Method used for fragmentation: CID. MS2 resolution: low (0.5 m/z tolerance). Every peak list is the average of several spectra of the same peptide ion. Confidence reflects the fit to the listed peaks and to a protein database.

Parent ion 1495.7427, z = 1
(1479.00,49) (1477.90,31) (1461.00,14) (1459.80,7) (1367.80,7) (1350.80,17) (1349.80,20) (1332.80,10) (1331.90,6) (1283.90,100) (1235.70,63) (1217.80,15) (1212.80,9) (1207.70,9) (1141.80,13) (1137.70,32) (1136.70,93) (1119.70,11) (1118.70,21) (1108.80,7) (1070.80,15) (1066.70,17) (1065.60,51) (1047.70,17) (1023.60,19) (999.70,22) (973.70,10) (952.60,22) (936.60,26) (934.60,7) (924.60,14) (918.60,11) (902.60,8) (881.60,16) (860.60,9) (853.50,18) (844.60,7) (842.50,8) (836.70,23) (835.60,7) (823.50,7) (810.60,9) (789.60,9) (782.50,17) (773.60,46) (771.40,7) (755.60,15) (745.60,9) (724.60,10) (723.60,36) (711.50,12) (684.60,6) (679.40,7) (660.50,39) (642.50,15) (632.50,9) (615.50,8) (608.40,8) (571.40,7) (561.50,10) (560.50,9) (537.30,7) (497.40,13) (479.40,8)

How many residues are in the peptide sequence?
Its length is 14 residues.

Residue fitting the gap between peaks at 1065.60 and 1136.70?
Measured gap 71.10 versus residue mass 71.04: a match to alanine (A).

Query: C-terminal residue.
Lysine, written K.

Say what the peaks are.
560.50: y5
723.60: y6
836.70: y7
999.70: y8
1070.80: y9
1141.80: y10
1212.80: y11
1283.90: y12
497.40: b6
660.50: b7
773.60: b8
936.60: b9
1065.60: b10
1136.70: b11
1235.70: b12
1349.80: b13
479.40: b6-H2O
642.50: b7-H2O
755.60: b8-H2O
918.60: b9-H2O
1047.70: b10-H2O
1118.70: b11-H2O
1217.80: b12-H2O
1331.90: b13-H2O
632.50: a7
745.60: a8
1207.70: a12
1477.90: prec-H2O
724.60: y6 iso1
1066.70: b10 iso1
1119.70: b11-H2O iso1
1137.70: b11 iso1
1350.80: b13 iso1

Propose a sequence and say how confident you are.
PDAAAAYIYEAVNK (prob. 0.99)